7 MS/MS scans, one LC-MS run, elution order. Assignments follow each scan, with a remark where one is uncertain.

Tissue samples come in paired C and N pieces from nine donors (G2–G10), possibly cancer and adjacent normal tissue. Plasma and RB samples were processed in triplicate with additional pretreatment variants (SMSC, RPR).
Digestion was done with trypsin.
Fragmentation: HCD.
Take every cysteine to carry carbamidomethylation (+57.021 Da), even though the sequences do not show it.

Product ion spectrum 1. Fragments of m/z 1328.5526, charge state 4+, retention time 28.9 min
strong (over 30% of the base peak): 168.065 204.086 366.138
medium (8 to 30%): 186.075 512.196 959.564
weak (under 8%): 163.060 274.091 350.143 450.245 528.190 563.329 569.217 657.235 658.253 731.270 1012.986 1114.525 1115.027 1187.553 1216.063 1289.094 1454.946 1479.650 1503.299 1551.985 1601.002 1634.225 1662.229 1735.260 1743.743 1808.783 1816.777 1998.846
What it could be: no peptide assigned

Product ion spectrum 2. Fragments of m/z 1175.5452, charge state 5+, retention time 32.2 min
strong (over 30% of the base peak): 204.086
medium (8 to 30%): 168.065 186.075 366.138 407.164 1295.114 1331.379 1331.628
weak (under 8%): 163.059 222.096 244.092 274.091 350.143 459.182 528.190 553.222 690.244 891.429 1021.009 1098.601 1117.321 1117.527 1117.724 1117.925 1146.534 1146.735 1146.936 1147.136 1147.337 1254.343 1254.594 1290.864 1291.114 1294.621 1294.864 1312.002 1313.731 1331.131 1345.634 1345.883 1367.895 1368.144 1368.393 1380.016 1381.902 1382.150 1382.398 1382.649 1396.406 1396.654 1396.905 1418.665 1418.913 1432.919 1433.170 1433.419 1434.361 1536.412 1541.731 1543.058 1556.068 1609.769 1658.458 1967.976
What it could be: no confident match

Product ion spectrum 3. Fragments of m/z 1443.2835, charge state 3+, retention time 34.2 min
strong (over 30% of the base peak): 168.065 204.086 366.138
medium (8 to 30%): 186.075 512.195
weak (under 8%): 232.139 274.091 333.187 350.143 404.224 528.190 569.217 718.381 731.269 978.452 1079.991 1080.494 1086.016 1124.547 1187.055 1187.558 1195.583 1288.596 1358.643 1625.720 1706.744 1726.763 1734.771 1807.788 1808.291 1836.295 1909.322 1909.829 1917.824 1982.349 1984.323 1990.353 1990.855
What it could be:
1. ITPNNNGTYACFVSNLATGR with an N-glycan of about 2158 Da, composition not settled | highly likely, 90%
Labelled peaks: y2 232.139, y3 333.187, y4 404.224, y7 718.381, y10 1124.547, y11 1195.583, y12 1358.643, y18^2 978.452, HexNAc-2H2O 168.065, HexNAc-H2O 186.075, HexNAc 204.086, NeuAc-H2O 274.091, HexHexNAc 366.138, Hex2HexNAc 528.190, Y1^2 1187.055, Y2^2 1288.596, Y1^2 M+1 1187.558

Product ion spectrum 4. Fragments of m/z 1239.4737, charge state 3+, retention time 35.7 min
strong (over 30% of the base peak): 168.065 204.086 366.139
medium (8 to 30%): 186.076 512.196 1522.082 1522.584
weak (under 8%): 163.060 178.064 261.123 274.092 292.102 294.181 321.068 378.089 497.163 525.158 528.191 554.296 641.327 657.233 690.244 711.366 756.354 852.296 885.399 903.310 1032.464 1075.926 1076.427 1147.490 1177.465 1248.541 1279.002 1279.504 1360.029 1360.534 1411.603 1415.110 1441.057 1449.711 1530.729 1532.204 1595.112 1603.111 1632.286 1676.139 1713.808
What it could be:
1. CCGFTNYTDFEDSPYFK plus an N-glycan near 1566 Da; its composition is open | highly likely, 90%
Labelled peaks: y2 294.181, y4 554.296, y5 641.327, y6 756.354, y7 885.399, y8 1032.464, y9 1147.490, y10 1248.541, y11 1411.603, b2 321.068, b3 378.089, b4 525.158, b7 903.310, a4 497.163, HexNAc-2H2O 168.065, HexNAc-H2O 186.076, HexNAc 204.086, HexHexNAc 366.139, HexHexNAcFuc 512.196, Hex2HexNAc 528.191, Y0^2 1075.926, Y1^2 1177.465, Y2^2 1279.002, Y3^2 1360.029, Y4^2 1441.057, Y5^2 1522.082, PY internal 261.123, Y0^2 M+1 1076.427, Y2^2 M+1 1279.504, Y3^2 M+1 1360.534, Y5^2 M+1 1522.584

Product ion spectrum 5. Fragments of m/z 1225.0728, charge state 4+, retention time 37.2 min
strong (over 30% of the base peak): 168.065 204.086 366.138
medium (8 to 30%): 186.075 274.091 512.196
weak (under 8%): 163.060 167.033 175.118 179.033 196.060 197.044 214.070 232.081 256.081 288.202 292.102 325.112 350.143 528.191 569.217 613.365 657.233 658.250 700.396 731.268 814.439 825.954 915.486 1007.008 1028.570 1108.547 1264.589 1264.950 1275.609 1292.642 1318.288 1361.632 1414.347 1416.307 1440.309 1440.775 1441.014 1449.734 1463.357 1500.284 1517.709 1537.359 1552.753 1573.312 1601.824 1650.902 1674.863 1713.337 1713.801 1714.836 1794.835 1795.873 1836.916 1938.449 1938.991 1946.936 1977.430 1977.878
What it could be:
1. RSN[Glycan:HexNAc5Hex4Fuc1NeuAc1]YTPITNVPPEVTVLTNSPVELR | highly likely, 90%
Chemical formula: C204H334N40O97 | Mass error: +3.8 ppm | Bond coverage: 8 of 24
Labelled peaks: y1 175.118, y2 288.202, y5 613.365, y6 700.396, y7 814.439, y8 915.486, y9 1028.570, y15 1650.902, y15^2 825.954, HexNAc-2H2O 168.065, HexNAc-H2O 186.075, HexNAc 204.086, NeuAc-H2O 274.091, NeuAc 292.102, HexHexNAc 366.138, HexHexNAcFuc 512.196, Hex2HexNAc 528.191, HexHexNAcNeuAc 657.233, Y1^2 1500.284, Y1+Fuc^2 1573.312, Y2^2 1601.824, Y2+Fuc^2 1674.863

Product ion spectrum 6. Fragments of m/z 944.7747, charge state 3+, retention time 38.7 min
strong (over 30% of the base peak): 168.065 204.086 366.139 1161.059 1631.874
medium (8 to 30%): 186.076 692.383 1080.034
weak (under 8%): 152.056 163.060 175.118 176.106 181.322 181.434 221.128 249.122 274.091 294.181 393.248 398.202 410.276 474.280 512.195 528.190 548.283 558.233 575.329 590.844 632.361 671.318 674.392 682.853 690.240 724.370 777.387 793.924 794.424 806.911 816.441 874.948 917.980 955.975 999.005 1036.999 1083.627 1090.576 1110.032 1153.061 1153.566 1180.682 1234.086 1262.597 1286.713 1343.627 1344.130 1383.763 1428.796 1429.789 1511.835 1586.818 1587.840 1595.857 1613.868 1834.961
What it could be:
1. FTPPVVN[Glycan:HexNAc3Hex4Fuc1]VTWLR | highly likely, 90%
Chemical formula: C123H194N20O55 | Mass error: +0.9 ppm | Bond coverage: 6 of 11
Labelled peaks: y1 175.118, y3 474.280, y4 575.329, y5 674.392, y9 1083.627, y10 1180.682, y10^2 590.844, b2 249.122, y11-H2O^2 632.361, a2 221.128, HexNAc-2H2O 168.065, HexNAc-H2O 186.076, HexNAc 204.086, HexHexNAc 366.139, HexHexNAcFuc 512.195, Hex2HexNAc 528.190, Y1^2 816.441, Y2^2 917.980, Y3^2 999.005, Y4^2 1080.034, Y5^2 1161.059, Y0 1428.796, Y1 1631.874, Y2 1834.961, PPV internal 294.181, PPVV internal 393.248, Y0 M+1 1429.789

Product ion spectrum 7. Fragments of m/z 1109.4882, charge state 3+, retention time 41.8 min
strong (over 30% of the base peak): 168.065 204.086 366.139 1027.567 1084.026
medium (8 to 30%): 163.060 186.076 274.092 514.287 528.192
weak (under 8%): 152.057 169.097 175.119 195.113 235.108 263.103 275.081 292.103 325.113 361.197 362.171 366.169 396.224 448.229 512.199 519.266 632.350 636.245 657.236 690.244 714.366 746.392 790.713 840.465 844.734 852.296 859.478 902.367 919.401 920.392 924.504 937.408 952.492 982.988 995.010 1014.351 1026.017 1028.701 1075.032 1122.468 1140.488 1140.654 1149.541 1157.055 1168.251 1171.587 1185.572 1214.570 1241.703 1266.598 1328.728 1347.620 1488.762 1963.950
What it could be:
1. DFVNCSTLPALNLASWR with an N-glycan of about 1362 Da, composition not settled | highly likely, 90%
Labelled peaks: y1 175.119, y2 361.197, y3 448.229, y4 519.266, y5 632.350, y6 746.392, y7 859.478, y9 1027.567, y9^2 514.287, y10 1140.654, y11 1241.703, y12 1328.728, y13 1488.762, b2 263.103, b3 362.171, b5 636.245, b8 937.408, b8-H2O 919.401, a2 235.108, HexNAc-2H2O 168.065, HexNAc-H2O 186.076, HexNAc 204.086, HexHexNAc 366.139, HexHexNAcFuc 512.199, Hex2HexNAc 528.192, Y2^3 790.713, Y3^3 844.734, Y1^2 1084.026, Y1+Fuc^2 1157.055, Y2^2 1185.572, Y3^2 1266.598, Y4^2 1347.620, Y0 1963.950, PA internal 169.097, NC internal 275.081, PALN internal 396.224